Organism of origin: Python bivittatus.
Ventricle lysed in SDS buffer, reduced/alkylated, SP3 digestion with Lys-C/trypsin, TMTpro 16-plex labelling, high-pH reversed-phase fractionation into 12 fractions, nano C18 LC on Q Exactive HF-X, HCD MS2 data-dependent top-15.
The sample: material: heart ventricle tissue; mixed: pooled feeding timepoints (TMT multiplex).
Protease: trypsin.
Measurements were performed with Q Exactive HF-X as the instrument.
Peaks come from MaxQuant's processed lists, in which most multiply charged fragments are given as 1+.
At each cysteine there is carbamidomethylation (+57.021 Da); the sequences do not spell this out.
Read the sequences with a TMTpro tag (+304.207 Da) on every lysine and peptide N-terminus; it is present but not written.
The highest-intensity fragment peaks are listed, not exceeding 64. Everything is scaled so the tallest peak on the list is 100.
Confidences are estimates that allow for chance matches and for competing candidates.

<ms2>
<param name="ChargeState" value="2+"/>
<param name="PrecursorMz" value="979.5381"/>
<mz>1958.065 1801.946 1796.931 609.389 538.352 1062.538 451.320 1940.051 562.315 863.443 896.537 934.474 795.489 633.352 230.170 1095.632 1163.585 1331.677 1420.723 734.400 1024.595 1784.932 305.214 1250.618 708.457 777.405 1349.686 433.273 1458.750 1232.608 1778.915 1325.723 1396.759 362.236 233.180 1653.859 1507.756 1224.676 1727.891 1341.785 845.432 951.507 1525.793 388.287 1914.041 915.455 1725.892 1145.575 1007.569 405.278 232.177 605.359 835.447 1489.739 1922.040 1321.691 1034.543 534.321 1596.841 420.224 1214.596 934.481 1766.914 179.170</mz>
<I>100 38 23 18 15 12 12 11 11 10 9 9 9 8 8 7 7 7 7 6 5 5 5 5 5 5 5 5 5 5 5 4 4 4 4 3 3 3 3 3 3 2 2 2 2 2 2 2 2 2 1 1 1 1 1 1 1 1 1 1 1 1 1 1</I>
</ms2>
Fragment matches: y1+ 451.32, y2+ 538.35, y3+ 609.39, y4+ 708.46, y5+ 795.49, y6+ 896.54, y7+ 1024.60, y8+ 1095.63, y9+ 1224.68, y10+ 1325.72, y11+ 1396.76, y12+ 1525.79, y13+ 1596.84, b1+ 362.24, b2+ 433.27, b3+ 562.32, b4+ 633.35, b5+ 734.40, b6+ 863.44, b7+ 934.48, b8+ 1062.54, b9+ 1163.59, b10+ 1250.62, b11+ 1349.69, b12+ 1420.72, b13+ 1507.76, y7-NH3+ 1007.57, b6-H2O+ 845.43, b9-H2O+ 1145.58, b10-H2O+ 1232.61, b11-H2O+ 1331.68, b13-H2O+ 1489.74, a2+ 405.28, a3+ 534.32, a4+ 605.36, a6+ 835.45, a8+ 1034.54, a11+ 1321.69, p+ 1958.07, cleaved tag 305.21
Ranked matches:
#1 GAEATEAQTSVASK, near certain
Calculated monoisotopic mass: 1957.0613 Da | Mass error: +0.2 ppm | Intensity explained: 69% | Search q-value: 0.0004 | Residues the ladder does not order: none